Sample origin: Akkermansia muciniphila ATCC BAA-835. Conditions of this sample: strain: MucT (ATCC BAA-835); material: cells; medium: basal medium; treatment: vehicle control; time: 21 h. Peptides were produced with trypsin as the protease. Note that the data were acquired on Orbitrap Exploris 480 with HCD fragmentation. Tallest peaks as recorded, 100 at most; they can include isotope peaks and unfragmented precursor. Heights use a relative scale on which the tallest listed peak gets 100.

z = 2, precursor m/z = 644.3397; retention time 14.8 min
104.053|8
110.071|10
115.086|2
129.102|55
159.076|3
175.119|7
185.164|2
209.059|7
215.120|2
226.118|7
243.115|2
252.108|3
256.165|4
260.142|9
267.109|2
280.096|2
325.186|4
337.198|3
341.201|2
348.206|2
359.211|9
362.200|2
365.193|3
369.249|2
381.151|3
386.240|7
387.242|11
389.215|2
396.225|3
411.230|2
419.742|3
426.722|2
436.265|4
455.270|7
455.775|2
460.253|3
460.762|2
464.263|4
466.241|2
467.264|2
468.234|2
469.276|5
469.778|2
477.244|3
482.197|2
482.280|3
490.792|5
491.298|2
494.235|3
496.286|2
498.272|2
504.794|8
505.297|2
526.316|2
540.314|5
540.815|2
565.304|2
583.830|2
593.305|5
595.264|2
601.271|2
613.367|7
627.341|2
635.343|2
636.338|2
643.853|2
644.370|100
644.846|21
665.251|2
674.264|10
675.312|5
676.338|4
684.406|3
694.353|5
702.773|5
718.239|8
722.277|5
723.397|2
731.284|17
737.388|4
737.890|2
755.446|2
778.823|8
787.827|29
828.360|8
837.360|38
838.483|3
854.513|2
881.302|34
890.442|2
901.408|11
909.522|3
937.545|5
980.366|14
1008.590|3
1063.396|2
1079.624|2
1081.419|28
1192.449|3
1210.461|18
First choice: KNKELPQVAASC [probable, 90%]
Modifications: none
Elemental formula: C54H94N16O18S
Precursor error: -0.3 ppm
Share of listed intensity explained: 11%
Protein: 3-isopropylmalate dehydratase (Amuc_0667, B2UPW9)
Protein's organism: Akkermansia muciniphila
Order not fixed by the main ion series: K1-L5, P6-Q7
Marked peaks: 209.059 y2; 226.118 b2-NH3; 280.096 y3; 411.230 b7-NH3^2+; 419.742 b7^2+; 460.762 b8-NH3^2+; 469.276 b8^2+; 469.778 b8^2+ M+1; 496.286 b9-NH3^2+; 504.794 b9^2+; 505.297 b9^2+ M+1; 540.314 b10^2+; 540.815 b10^2+ M+1; 583.830 b11^2+; 613.367 b5; 675.312 y7; 838.483 b7; 937.545 b8; 1008.590 b9; 1079.624 b10